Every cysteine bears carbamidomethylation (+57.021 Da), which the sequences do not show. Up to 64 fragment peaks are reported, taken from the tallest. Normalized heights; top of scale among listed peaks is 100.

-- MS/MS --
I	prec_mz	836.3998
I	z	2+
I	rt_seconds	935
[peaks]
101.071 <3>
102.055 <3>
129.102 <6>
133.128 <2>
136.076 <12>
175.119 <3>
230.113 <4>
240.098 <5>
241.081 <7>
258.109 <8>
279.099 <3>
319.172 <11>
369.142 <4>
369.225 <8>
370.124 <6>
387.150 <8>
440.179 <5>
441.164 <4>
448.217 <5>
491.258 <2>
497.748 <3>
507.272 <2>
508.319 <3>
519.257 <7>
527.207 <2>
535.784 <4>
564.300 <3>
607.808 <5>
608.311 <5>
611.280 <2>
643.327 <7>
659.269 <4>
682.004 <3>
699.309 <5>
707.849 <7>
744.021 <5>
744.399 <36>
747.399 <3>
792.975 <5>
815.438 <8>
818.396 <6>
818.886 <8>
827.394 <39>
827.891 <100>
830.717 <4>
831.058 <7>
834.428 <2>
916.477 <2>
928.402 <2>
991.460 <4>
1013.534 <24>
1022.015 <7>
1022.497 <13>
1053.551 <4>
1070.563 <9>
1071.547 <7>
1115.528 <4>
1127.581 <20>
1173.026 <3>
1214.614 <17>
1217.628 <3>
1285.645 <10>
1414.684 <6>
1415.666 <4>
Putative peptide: QEEASGGPTAPKAESGR [99%]
Molecular formula: C67H110N22O28
Calculated mass: 1670.7860 Da
Cleavages seen: 13 of 16
Protein: Vasodilator-stimulated phosphoprotein (VASP, P50552)
Protein positions: 241-257
Order not fixed by the main ion series: Q1-E2, P11-K12, S15-G16
Ions assigned: a1+ at 101.071, immonium E at 102.055, y1+ at 175.119, a2+ at 230.113, b2-H2O+ at 240.098, b2-NH3+ at 241.081, b2+ at 258.109, y3+ at 319.172, b3-H2O+ at 369.142, b3-NH3+ at 370.124, b3+ at 387.150, b4-H2O+ at 440.179, b4-NH3+ at 441.164, y4+ at 448.217, y10++ at 507.272, y5+ at 519.257, b5-H2O+ at 527.207, y11++ at 535.784, y12++ at 564.300, y13++ at 607.808, y13++ 13C at 608.311, y14++ at 643.327, b7+ at 659.269, y15++ at 707.849, y7+ at 744.399, y8+ at 815.438, prec-H2O++ at 827.394, prec-NH3++ at 827.891, y9+ at 916.477, b10+ at 928.402, y10+ at 1013.534, y11+ at 1070.563, y12+ at 1127.581, y13+ at 1214.614, y14+ at 1285.645, y15+ at 1414.684

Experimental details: The sample comes from Homo sapiens. Recorded for this sample: extract: whole proteome; method: triplex SILAC (light/medium/heavy), basic reversed-phase fractionation, Q Exactive; silac mix: light lenalidomide 1 uM, medium lenalidomide 10 uM, heavy DMSO; fraction: 05. The proteins had been digested by trypsin. Frag. method: HCD.